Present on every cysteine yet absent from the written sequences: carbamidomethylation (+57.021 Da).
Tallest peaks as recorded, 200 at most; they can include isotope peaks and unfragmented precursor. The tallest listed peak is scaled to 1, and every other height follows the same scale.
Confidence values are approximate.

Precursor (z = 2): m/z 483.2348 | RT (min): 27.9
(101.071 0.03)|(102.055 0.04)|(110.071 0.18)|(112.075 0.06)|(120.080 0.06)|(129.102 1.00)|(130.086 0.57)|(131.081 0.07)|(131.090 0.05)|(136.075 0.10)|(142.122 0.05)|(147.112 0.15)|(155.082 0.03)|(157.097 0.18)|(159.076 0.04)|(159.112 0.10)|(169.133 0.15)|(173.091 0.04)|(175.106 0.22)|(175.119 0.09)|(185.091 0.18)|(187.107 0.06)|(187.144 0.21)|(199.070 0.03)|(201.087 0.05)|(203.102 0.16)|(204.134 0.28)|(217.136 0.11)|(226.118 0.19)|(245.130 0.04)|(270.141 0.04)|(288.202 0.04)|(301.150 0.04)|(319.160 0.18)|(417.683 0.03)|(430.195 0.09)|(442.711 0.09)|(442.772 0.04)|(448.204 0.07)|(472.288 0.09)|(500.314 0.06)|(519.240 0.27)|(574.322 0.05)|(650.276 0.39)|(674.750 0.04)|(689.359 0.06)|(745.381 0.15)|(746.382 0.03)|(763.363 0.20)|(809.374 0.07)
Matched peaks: imm. E (102.06), y1-H2O (129.10), y1-NH3 (130.09), y1-NH3 M+1 (131.09), y1 (147.11), AE-CO internal (173.09), a2 (175.11), b2-H2O (185.09), y2-NH3 (187.11), AE internal (201.09), b2 (203.10), y2 (204.13), IM-CO internal (217.14), IM internal (245.13), y3-H2O (301.15), y3 (319.16), y4-H2O (430.20), y4 (448.20), y5 (519.24), y6 (650.28), y7 (763.36)
Proposed peptide: TTIMAEDGK
Chance of being right: 0.99
Modifications: none
Molecular formula: C39H68N10O16S
Calculated monoisotopic mass: 964.4535 Da
Explained intensity: 64%
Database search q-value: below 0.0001
Neutral mass: 964.455 Da
Order not shown by the fragments: none

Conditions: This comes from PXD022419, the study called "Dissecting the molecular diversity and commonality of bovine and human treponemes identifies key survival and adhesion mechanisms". Sample details: material: cell pellet. Protein digestion was performed with trypsin. Run on Q Exactive.